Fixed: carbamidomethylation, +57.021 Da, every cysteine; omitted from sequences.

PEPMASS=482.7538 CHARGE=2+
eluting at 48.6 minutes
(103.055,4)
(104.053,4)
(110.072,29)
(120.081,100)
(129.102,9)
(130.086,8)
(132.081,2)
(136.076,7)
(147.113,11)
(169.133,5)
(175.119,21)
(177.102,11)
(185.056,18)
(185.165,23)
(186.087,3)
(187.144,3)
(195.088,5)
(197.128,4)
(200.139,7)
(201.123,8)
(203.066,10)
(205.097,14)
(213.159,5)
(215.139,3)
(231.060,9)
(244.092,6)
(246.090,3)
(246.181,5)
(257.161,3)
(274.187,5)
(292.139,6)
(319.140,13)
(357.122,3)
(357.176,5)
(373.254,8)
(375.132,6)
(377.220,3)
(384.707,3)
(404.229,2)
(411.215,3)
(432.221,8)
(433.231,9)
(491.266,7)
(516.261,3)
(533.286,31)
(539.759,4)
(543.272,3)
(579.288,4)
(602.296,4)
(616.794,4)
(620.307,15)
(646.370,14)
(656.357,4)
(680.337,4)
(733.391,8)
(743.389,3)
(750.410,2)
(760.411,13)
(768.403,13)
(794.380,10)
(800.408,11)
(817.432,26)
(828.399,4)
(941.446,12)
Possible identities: {"FGNICVVR": "confident, 99%"}
Molecular formula: C42H69N13O11S
Calculated monoisotopic mass: 963.4960 Da
Precursor error: -3.1 ppm
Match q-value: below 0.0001
Source protein: Splicing factor 3B subunit 3 (SF3B3, Q15393)
Measured neutral mass: 963.493 Da
Interpreted peaks: 120.08 is Imm-F | 175.12 is y1 | 177.10 is a2 | 205.10 is b2 | 257.16 is y2-NH3 | 274.19 is y2 | 319.14 is b3 | 373.25 is y3 | 404.23 is a4 | 432.22 is b4 | 516.26 is y4-NH3 | 533.29 is y4 | 646.37 is y5 | 743.39 is y6-NH3 | 760.41 is y6 | 800.41 is y7-NH3 | 817.43 is y7
Probably mixed in: VLPGHFNTFGAER, charge 3, m/z 482.25; its peaks: 213.16 is b2 | 579.29 is y5 | 680.34 is y6 | 794.38 is y7 | 941.45 is y8

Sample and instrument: Species of origin: Homo sapiens. The sample: material: tumor tissue; clinical group: adamantinomatous craniopharyngioma. The digesting enzyme was trypsin. The instrument was Q Exactive Plus, and the fragmentation method was HCD.